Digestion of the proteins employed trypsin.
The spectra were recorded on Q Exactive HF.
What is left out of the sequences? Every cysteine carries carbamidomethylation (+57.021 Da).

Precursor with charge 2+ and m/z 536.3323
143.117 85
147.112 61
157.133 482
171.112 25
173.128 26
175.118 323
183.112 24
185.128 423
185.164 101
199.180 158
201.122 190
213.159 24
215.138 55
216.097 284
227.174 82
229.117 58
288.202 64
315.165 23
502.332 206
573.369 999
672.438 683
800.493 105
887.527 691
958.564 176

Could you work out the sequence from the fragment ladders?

Converting the precursor at m/z 536.3323 (2+) to neutral mass gives 1070.650 Da.

y ladder as read from the C-terminus, with water plus a proton (19.018) as the base:
y1 175.118: +156.100 = R
y2 288.202: +113.084 = L/I
y4 502.332: +214.130 = a gap consistent with L/I + T
y5 573.369: +71.037 = A
y6 672.438: +99.069 = V
y7 800.493: +128.055 = Q
y8 887.527: +87.034 = S
y9 958.564: +71.037 = A
Going from the last y ion to the whole peptide (MH+): 113.09 = L/I

That gives LASQVA[214.130 Da]LR; these steps do not settle the rest. Read L as L or I.

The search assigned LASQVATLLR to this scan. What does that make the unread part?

- TL: calculated 214.132, observed 214.130
Its calculated mass is 1070.645 Da, and the precursor gives 1070.650.

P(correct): 99%
Fragment ions:
internal-VA-28: 143.117
a2: 157.133
internal-VA: 171.112
y1: 175.118
b2: 185.128
internal-LL-28: 199.180
internal-TL: 215.138
internal-SQ: 216.097
internal-LL: 227.174
y2: 288.202
internal-SQV: 315.165
y4: 502.332
y5: 573.369
y6: 672.438
y7: 800.493
y8: 887.527
y9: 958.564